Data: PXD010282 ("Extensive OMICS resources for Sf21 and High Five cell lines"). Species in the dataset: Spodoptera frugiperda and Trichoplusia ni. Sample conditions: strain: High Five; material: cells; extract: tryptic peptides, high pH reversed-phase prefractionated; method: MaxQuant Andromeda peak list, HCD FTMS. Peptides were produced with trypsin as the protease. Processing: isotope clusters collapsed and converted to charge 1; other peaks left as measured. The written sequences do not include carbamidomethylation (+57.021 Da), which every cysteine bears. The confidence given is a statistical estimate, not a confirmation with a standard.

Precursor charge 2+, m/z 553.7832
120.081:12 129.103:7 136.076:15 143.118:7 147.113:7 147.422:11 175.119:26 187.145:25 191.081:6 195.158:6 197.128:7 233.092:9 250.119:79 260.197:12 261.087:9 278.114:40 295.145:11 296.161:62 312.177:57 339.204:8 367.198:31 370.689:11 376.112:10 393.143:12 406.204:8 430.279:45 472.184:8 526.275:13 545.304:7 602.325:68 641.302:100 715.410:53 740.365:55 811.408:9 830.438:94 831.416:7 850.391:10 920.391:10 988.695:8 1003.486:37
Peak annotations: 175.119 (y1 +R) | 312.177 (y2 +H) | 526.275 (y4 +VD) | 641.302 (y5 +D) | 740.365 (y6 +V) | 370.689 (y6²⁺) | 811.408 (y7 +A) | 406.204 (y7²⁺) | 296.161 (b3 +(-17.03)-QIA) | 367.198 (b4 +A) | 197.128 (a2) | 339.204 (a4)
Assignment: (-17.03)-QIAAVDVDHR
Assignment confidence: 99%
Competing matches: n/a
PTMs: cyclisation to pyroglutamate on the N-terminus; Formula: C47H75N15O16; Monoisotopic mass: 1105.5516 Da; Mass error: +0.2 ppm; Share of listed intensity explained: 38%; Cleavages seen: 6 of 9; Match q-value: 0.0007; Order taken from the database: Q1-A3, V7-D8